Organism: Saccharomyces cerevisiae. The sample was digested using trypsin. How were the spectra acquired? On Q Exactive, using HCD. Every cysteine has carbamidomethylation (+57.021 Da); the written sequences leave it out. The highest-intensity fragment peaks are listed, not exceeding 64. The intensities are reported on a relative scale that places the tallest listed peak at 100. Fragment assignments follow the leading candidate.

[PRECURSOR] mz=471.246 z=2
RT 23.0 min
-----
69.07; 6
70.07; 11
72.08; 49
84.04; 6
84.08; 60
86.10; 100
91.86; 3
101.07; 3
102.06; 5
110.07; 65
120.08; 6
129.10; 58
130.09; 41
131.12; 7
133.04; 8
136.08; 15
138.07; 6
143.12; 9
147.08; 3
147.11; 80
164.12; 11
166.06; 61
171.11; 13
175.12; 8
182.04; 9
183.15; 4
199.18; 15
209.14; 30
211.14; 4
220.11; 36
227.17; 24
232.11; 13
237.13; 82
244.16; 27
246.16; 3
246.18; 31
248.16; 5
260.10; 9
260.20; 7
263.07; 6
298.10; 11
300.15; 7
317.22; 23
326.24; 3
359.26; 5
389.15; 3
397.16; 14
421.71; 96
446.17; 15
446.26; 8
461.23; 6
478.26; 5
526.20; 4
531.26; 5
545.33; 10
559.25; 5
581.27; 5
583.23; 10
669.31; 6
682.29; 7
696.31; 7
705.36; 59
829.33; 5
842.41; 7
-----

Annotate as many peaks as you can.
147.11 is y1, 260.20 is y2, 317.22 is y3, 446.26 is y4, 545.33 is y5, 705.36 is y6, 842.41 is y7, 421.71 is y7++, 237.13 is b2, 397.16 is b3, 682.29 is b6, 129.10 is y1-H2O, 130.09 is y1-NH3, 209.14 is a2, 143.12 is int GI-CO, 171.11 is int GI, 232.11 is int CV-CO, 260.10 is int CV, 298.10 is int HC, 300.15 is int EGI, 389.15 is int CVE, 446.17 is int CVEG, 526.20 is int HCVE, 72.08 is immonium V, 84.04 is immonium E-H2O, 84.08 is immonium K-NH3, 86.10 is immonium L/I, 102.06 is immonium E, 110.07 is immonium H, 133.04 is immonium C(cam)

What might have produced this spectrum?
{"VHCVEGIK": "almost certain, 99%"}

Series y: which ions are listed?
y1, y2, y3, y4, y5, y6 and y7.

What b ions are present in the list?
b2, b3 and b6.